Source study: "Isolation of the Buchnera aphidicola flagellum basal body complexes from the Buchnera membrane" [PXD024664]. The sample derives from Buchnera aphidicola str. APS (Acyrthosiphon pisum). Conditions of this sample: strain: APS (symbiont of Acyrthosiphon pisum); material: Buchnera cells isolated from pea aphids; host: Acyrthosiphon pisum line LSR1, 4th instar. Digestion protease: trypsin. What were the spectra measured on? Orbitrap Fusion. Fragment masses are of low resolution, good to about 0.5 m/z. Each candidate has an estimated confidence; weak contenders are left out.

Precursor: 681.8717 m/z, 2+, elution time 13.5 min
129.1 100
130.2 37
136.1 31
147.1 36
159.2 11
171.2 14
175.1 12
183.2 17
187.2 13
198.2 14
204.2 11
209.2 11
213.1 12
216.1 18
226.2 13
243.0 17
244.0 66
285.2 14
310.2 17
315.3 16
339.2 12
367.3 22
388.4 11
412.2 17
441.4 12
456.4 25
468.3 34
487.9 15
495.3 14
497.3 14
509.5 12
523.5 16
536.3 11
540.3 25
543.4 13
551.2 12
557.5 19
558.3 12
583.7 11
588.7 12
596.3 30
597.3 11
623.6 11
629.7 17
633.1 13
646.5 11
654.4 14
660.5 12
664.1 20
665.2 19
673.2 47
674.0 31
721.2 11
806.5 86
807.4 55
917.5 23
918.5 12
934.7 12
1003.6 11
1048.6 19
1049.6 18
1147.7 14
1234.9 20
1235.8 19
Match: KSVNQPIQTGYK
Certainty: 0.99
Not ruled out: nothing close
PTMs: none | Monoisotopic mass: 1361.7303 Da | Bonds covered: 11 of 11 | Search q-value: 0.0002 | Source protein: ATP synthase subunit alpha (atpA, P57122) | Residues: 140-151 | Observed mass: 1361.729 Da
Labelled peaks:
147.1: y(1)
310.2: y(2)
367.3: y(3)
468.3: y(4)
596.3: y(5)
806.5: y(7)
934.7: y(8)
1048.6: y(9)
1147.7: y(10)
1234.9: y(11)
216.1: b(2)
315.3: b(3)
557.5: b(5)
654.4: b(6)
129.1: y(1)-H2O
917.5: y(8)-NH3
198.2: b(2)-H2O
412.2: b(4)-NH3
540.3: b(5)-NH3
673.2: p-H2O^2+
136.1: immonium Y
597.3: y(5) isotope
807.4: y(7) isotope
918.5: y(8)-NH3 isotope
1235.8: y(11) isotope